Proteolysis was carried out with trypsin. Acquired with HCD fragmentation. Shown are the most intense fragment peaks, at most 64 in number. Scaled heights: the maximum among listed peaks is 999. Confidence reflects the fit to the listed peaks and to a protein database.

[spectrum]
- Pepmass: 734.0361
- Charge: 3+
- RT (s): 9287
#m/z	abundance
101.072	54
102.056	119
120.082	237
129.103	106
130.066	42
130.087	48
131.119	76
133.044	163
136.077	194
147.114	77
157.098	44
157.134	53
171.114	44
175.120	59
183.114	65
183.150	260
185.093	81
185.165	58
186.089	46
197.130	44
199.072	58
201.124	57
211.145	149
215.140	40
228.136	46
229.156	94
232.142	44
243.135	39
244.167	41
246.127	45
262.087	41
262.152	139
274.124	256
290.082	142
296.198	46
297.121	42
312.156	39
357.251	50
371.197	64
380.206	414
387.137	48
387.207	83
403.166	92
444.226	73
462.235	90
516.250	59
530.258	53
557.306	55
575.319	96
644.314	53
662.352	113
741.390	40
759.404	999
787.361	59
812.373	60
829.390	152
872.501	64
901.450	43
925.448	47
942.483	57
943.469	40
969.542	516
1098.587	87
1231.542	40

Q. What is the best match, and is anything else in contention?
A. LC(cam)LQ(deam)QGQLC(cam)EPLPSLAESR - 0.90; else LC(cam)LQQ(deam)GQLC(cam)EPLPSLAESR - 0.10
The doubt is over which residue is modified.

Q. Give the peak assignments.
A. 759.404 is y7, 969.542 is y9, 380.206 is y7++, 183.150 is internal PL-CO, 274.124 is b2, 133.044 is imm. C(cam), 829.390 is b7, 211.145 is internal PL, 290.082 is internal C(cam)E, 262.152 is y2, 102.056 is imm. E, 662.352 is y6, 575.319 is y5, 403.166 is internal C(cam)LQ(deam), 462.235 is y4, 1098.587 is y10, 387.207 is b3, 185.093 is internal PS, 444.226 is y4-H2O, 183.114 is internal SL-H2O, 371.197 is y7-H2O++, 812.373 is b7-NH3, 175.120 is y1, 516.250 is b4, 201.124 is internal SL, 942.483 is b8, 557.306 is y5-H2O, 101.072 is imm. Q, 644.314 is b5, 387.137 is internal C(cam)EP, 925.448 is b8-NH3, 186.089 is internal QG, 246.127 is a2, 157.098 is internal PS-CO, 262.087 is internal C(cam)E-CO, 741.390 is y7-H2O, 215.140 is internal LQ(deam)-CO, 1231.542 is b10, 243.135 is internal LQ(deam)